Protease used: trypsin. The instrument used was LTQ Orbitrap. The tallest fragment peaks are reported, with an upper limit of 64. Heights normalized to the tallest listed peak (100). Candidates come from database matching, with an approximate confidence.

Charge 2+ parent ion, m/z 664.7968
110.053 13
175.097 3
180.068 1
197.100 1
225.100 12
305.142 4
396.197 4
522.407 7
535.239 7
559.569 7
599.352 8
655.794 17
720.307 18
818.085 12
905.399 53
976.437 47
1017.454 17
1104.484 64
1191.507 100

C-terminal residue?
The residue is arginine (R).

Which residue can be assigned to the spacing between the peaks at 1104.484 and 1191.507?
Here the gap is 87.023, a match for serine (S) with its residue mass of 87.032.

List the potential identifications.
1) HSQAGQGQSEGSR (confidence 0.99)

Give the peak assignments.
{"1191.507": "y12", "1104.484": "y11", "905.399": "y9", "976.437": "y10", "720.307": "y7", "655.794": "precursor-H2O 2+", "225.100": "b2", "535.239": "y5", "305.142": "b6 2+", "197.100": "a2"}

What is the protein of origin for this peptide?
Filaggrin (FLG, P20930), residues 925 to 937.